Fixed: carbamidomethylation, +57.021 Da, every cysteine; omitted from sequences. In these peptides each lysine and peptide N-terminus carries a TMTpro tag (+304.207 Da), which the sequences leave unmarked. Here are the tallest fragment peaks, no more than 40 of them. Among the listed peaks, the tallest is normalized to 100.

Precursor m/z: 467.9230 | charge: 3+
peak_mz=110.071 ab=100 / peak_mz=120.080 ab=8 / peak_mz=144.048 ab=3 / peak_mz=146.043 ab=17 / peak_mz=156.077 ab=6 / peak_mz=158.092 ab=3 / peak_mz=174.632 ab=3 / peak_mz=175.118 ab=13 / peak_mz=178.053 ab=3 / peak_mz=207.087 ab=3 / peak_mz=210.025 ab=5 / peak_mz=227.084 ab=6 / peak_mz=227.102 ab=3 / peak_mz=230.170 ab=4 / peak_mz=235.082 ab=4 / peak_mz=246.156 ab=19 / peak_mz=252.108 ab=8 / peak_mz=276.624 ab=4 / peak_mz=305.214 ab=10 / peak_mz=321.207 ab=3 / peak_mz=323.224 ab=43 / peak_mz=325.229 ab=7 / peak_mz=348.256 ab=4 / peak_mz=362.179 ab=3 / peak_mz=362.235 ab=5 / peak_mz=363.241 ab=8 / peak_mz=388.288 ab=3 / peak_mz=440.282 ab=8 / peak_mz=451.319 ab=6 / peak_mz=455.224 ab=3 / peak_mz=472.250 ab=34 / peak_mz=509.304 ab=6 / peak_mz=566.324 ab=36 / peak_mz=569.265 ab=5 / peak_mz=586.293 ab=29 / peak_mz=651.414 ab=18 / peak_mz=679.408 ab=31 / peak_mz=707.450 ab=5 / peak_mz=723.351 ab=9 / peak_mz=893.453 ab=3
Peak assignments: 110.071: H immonium, 566.324: b3, 472.250: y4, 679.408: b4, 586.293: y5, 246.156: y2, 651.414: a4, 175.118: y1, 305.214: intact tag, 723.351: y6, 120.080: F immonium, 252.108: int. HN, 509.304: b2, 362.235: b1, 569.265: y5-NH3, 158.092: y1-NH3, 893.453: y8, 227.102: int. PE, 455.224: y4-NH3, 362.179: y6^2
ID: GFGLHNPEAR (prob. 99%)
Modifications: only the fixed ones; Chemical formula: C56[13C]7H97N17[15N]2O17; Precursor mass error: -1.0 ppm; Neutral mass: 1400.747 Da; Order taken from the database: P7-E8

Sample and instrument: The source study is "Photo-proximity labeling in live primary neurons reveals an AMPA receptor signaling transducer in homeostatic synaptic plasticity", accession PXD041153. The sample derives from Rattus norvegicus. The sample: material: primary neurons. Digestion: trypsin. Acquisition instrument: Orbitrap Exploris 480. Fragments with a clear isotope pattern were recalculated as singly charged ions.